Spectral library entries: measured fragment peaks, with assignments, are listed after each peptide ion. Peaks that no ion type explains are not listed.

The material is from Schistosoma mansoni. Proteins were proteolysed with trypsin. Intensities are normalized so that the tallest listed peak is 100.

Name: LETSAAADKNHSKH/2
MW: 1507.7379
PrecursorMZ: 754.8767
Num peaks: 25
110.072 35 imm H
156.077 100 y(1)
215.139 41 a(2)
242.114 9 internal TSA-18
243.134 46 b(2)
252.110 4 internal NH
260.125 3 internal TSA
284.171 6 y(2)
344.183 11 b(3)
353.193 5 y(3)-18
371.205 8 y(3)
413.205 8 b(4)-18
508.263 13 y(4)
622.307 11 y(5)
750.402 22 y(6)
865.426 19 y(7)
936.466 34 y(8)
1001.493 4 b(10)
1007.504 32 y(9)
1078.535 20 y(10)
1138.545 6 b(11)
1165.575 20 y(11)
1266.613 18 y(12)
1336.660 6 b(13)-17
1353.670 32 b(13)
Probability: 99%

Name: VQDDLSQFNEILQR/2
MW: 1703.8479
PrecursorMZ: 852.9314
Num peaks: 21
120.081 31 imm F
175.119 57 y(1)
199.180 16 internal IL-28
201.123 37 internal LS
211.107 16 b(2)-17
227.175 20 internal IL
228.134 28 b(2)
229.117 18 internal DL
244.092 20 internal QD
303.177 14 y(2)
359.119 21 internal QDD
416.261 25 y(3)
458.186 14 b(4)
529.345 20 y(4)
772.430 30 y(6)
919.502 44 y(7)
1047.559 40 y(8)
1117.557 35 y(9)-17
1134.591 100 y(9)
1247.674 30 y(10)
1477.725 53 y(12)
Probability: 99%

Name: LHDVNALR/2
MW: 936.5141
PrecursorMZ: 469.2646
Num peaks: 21
72.082 9 imm V
86.097 23 imm L/I
110.072 45 imm H
158.093 4 y(1)-17
175.119 14 y(1)
223.156 10 a(2)
251.150 36 b(2)
253.093 10 internal HD
271.177 2 y(2)-17
329.146 3 internal DVN
359.241 2 y(3)
366.178 5 b(3)
400.182 5 internal DVNA
456.257 2 y(4)-17
473.283 8 y(4)
572.352 39 y(5)
650.327 2 b(6)
669.368 2 y(6)-18
670.355 2 y(6)-17
687.379 100 y(6)
824.437 14 y(7)
Probability: 99%